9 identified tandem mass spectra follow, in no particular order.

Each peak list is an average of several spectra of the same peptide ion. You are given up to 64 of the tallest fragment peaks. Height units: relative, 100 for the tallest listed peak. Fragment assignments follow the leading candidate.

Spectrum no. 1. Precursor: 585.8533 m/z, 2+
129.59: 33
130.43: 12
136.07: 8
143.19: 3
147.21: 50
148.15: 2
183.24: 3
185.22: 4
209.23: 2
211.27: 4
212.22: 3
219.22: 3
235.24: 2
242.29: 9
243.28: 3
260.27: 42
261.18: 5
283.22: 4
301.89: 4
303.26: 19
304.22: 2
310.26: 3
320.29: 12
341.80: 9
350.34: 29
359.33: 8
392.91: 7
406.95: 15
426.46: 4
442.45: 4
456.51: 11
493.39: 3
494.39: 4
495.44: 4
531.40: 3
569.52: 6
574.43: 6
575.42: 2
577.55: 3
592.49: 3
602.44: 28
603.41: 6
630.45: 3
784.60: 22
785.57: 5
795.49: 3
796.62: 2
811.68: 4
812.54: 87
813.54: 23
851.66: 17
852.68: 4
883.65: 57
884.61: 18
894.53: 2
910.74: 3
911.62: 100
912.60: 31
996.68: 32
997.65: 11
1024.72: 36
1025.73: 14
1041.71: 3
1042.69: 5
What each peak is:
y1 147.21
y2 260.27
y3 359.33
y5 569.52
y8 851.66
y8^2 426.46
b2 320.29
b4 531.40
b5 602.44
b6^2 350.34
b7 812.54
b7^2 406.95
b8 911.62
b8^2 456.51
b9 1024.72
y2-18 242.29
b2-17 303.26
b7-17 795.49
b8-17 894.53
a5 574.43
a7 784.60
b5 isotope 603.41
b7 isotope 813.54
y8 isotope 852.68
b8 isotope 912.60
b9 isotope 1025.73
ID: YRPNAPLVLK
Conf.: 0.99

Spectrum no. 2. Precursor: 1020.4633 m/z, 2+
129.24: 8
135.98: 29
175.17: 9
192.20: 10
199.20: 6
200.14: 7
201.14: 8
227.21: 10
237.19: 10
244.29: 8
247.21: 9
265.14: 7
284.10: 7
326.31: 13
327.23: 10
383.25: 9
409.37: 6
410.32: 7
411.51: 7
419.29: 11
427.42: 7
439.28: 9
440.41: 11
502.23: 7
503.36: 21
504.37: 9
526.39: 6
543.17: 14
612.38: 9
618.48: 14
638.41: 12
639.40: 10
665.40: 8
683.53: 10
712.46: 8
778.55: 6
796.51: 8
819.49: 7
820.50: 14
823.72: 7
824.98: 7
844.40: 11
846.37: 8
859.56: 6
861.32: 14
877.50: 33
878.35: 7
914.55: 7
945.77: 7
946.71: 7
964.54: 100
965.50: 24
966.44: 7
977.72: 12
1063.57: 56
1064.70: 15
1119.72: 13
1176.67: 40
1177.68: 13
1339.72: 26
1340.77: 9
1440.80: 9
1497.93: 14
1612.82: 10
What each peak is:
y1 175.17
y4 503.36
y5 618.48
y7 820.50
y8 877.50
y9 964.54
y10 1063.57
y11 1176.67
y12 1339.72
y13 1440.80
y14 1497.93
y15 1612.82
b2 265.14
b4 543.17
y8-18 859.56
b2-18 247.21
b3-18 410.32
b7-18 846.37
a2 237.19
y4 isotope 504.37
y8 isotope 878.35
y9 isotope 965.50
y10 isotope 1064.70
y11 isotope 1177.68
y12 isotope 1340.77
ID: YTYDGTYLVSGSDDTNLR
Conf.: 0.99

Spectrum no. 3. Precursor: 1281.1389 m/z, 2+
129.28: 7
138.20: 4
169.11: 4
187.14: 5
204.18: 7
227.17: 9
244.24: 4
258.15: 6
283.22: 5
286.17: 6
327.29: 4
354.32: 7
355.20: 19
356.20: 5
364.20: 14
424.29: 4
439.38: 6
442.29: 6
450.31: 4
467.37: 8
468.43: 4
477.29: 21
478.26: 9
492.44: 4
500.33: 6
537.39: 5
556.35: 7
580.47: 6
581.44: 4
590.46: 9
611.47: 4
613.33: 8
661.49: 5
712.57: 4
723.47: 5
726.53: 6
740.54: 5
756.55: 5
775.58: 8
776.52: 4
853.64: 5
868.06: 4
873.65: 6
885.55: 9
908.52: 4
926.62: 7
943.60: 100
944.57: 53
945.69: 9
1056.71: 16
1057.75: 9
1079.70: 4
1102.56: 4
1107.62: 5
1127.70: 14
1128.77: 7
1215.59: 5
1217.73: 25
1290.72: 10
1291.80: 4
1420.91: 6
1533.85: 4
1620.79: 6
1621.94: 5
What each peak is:
y2 204.18
y3 364.20
y4 477.29
y5 590.46
y6 661.49
y7 775.58
y9 943.60
y10 1056.71
y11 1127.70
y12 1290.72
y14 1533.85
y15 1620.79
b2 286.17
b5 613.33
y2-17 187.14
y9-17 926.62
b6-18 723.47
a2 258.15
y7 isotope 776.52
y9 isotope 944.57
y10 isotope 1057.75
y11 isotope 1128.77
y12 isotope 1291.80
y15 isotope 1621.94
ID: VWTPEQSLSNEYAIPANAILC(cam)GK
Conf.: 0.99

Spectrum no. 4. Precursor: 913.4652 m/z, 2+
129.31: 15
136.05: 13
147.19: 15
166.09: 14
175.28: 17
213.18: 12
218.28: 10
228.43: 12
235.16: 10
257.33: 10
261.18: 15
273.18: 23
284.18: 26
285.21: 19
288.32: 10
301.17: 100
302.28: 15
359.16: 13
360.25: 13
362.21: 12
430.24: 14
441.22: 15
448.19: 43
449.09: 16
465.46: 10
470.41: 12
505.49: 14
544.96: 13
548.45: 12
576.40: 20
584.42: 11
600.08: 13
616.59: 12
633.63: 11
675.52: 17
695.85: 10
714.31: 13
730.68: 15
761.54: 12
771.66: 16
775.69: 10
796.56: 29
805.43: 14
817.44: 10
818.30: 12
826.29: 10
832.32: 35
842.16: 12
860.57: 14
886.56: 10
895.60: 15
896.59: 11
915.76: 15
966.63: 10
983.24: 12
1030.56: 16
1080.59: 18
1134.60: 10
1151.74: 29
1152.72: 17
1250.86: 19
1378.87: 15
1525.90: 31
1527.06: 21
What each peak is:
y1 147.19
y2 218.28
y5 505.49
y6 633.63
y7 796.56
y8 895.60
y9 966.63
y10 1080.59
y11 1151.74
y12 1250.86
y13 1378.87
y14 1525.90
y15^2 832.32
b2 301.17
b3 448.19
b4 576.40
b5 675.52
b7 860.57
b9 1030.56
y1-18 129.31
y11-17 1134.60
b3-18 430.24
a2 273.18
a4 548.45
b3 isotope 449.09
y8 isotope 896.59
y11 isotope 1152.72
y14 isotope 1527.06
ID: YHFQVANAVYQSSLAK
Conf.: 0.99

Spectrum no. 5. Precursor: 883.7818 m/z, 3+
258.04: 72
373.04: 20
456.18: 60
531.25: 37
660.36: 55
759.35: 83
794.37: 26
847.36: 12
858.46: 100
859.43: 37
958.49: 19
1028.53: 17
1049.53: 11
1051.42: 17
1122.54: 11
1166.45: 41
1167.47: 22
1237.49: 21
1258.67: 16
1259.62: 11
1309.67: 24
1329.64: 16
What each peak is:
y5 531.25
y6 660.36
y7 759.35
y8 858.46
y10 1028.53
y12 1258.67
y13 1329.64
b2 258.04
b4 456.18
b10 1049.53
b17^2 847.36
b21-18^2 or b21-17^2 1051.42
y8 isotope 859.43
y12 isotope 1259.62
ID: WAVVPGWGPVAEAADDAVVVELADGR
Conf.: 0.90

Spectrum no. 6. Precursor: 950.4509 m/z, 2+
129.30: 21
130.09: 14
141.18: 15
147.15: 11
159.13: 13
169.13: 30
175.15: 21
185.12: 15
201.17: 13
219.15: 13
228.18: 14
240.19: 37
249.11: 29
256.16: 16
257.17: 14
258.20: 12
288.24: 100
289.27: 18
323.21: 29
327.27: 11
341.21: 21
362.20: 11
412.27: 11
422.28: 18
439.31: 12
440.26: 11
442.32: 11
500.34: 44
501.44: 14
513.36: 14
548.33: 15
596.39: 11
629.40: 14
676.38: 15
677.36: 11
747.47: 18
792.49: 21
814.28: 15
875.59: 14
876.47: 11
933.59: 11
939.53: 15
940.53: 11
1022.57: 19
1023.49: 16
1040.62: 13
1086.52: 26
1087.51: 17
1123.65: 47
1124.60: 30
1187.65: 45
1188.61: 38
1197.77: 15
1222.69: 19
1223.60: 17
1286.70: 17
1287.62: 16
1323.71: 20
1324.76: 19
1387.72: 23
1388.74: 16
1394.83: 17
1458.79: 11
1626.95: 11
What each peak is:
y1 175.15
y2 288.24
y4 500.34
y5 629.40
y6 792.49
y7 939.53
y8 1086.52
y9 1187.65
y10 1286.70
y11 1387.72
y12 1458.79
y14 1626.95
b4 442.32
b5 513.36
b2-18 256.16
b6-18 596.39
y4 isotope 501.44
y7 isotope 940.53
y8 isotope 1087.51
y9 isotope 1188.61
y10 isotope 1287.62
y11 isotope 1388.74
ID: WSPAATVTFM(ox)YEPDIR
Conf.: 0.99

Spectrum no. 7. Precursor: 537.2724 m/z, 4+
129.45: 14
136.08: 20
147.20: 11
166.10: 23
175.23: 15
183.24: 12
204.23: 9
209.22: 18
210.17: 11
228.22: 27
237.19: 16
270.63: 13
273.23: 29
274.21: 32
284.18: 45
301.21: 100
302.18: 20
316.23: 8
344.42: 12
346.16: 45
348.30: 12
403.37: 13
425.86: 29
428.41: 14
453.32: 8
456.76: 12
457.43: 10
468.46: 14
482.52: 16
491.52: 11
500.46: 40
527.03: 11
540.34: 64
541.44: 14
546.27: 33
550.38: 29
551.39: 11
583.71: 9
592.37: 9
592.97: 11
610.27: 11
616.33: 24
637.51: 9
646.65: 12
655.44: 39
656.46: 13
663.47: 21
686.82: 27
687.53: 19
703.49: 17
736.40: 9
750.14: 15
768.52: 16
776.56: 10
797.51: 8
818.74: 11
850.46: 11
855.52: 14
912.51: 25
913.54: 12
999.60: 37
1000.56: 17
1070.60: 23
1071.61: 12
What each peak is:
y1 175.23
y2 274.21
y3 403.37
y4 540.34
y5 655.44
y6 768.52
y7 855.52
y7^2 428.41
y8 912.51
y8^2 456.76
y9 999.60
y9^2 500.46
y10 1070.60
y11^2 592.37
y14^2 750.14
y15^2 818.74
y15^3 546.27
b2 301.21
b7 850.46
b7^2 425.86
b8^2 482.52
b12^2 646.65
a2 273.23
y4 isotope 541.44
y5 isotope 656.46
y8 isotope 913.54
y9 isotope 1000.56
y10 isotope 1071.61
ID: YHPLHSDILASGSLDHEVR
Conf.: 0.99

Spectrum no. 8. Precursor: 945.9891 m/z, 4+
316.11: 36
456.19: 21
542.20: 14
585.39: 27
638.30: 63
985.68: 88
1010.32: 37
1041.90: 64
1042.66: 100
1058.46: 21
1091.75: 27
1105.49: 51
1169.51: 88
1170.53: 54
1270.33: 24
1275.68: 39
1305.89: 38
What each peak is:
y6 638.30
y11 1169.51
y11^2 585.39
y19^2 1041.90
y20^2 1091.75
y23^2 1270.33
y24^2 1305.89
b8 1058.46
y18^2 or y9 985.68
y11 isotope 1170.53
ID: VWSEVFFYLAENNVLFEGILLKPSM(ox)VTPGAEHK
Conf.: 0.90

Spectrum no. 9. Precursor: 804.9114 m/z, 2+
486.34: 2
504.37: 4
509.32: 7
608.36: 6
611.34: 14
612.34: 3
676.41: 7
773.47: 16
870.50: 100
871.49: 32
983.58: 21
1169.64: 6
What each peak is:
y4 504.37
y6 676.41
y7 773.47
y8 870.50
y9 983.58
y11 1169.64
y4-18 486.34
b4-18 509.32
b5-18 608.36
y8 isotope 871.49
ID: YLYSVLPPGDEDLK
Conf.: 0.90

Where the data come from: Sample: Zea mays. These are HCD spectra. The fragment scans are low resolution (about ±0.5 m/z).